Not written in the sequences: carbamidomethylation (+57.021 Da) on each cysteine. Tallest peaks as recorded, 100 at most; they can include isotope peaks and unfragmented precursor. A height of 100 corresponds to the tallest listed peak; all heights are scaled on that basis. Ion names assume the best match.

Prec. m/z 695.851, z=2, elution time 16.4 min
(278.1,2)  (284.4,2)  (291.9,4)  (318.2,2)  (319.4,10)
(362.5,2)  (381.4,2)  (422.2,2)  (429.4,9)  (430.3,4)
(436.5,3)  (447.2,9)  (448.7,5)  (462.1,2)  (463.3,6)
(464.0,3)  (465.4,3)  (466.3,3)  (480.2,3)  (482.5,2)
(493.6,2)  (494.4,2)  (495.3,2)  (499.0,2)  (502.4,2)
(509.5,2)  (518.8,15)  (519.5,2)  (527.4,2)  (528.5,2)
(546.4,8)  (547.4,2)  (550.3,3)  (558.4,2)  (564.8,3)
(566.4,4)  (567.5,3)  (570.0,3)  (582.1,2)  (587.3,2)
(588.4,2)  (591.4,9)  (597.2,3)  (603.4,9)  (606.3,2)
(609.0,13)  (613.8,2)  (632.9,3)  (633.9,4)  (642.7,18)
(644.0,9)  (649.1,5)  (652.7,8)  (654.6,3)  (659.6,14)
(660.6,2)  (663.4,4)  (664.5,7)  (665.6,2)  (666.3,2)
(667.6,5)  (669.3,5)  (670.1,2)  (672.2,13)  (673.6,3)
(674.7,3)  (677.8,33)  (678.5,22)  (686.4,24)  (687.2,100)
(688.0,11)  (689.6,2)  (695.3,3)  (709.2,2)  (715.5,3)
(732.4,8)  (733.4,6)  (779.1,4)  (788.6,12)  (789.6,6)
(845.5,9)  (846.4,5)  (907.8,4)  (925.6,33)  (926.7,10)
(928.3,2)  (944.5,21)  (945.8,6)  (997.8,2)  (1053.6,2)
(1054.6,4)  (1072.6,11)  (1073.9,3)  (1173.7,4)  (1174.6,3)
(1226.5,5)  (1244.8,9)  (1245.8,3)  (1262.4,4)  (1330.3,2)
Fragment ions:
y3 319.4
y4 447.2
y5 546.4
y6 659.6
y7 788.6
y8 925.6
y10++ 609.0
y11++ 652.7
b4 466.3
b5 603.4
b6 732.4
b7 845.5
b8 944.5
b9 1072.6
b10 1173.7
b11 1244.8
y4-H2O 429.4
b6-NH3 715.5
b9-H2O 1054.6
p-H2O++ 687.2
y5 isotope 547.4
y6 isotope 660.6
y7 isotope 789.6
b7 isotope 846.4
y8 isotope 926.7
b10 isotope 1174.6
b11 isotope 1245.8
Peptide call: SSYQHELVQTAK
Probability: 0.99
Could also be: nothing close
Mods: none
Elemental formula: C60H95N17O21
Theoretical neutral mass: 1389.6888 Da
Neutral mass: 1389.687 Da
Cleavage: one end was not made by the enzyme

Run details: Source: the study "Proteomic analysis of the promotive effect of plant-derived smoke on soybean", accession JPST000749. Sample conditions: organism: Glycine max (soybean). Protease for the digest: trypsin. The mass spectrometer was LTQ Orbitrap. Fragment m/z values are accurate only to about 0.5.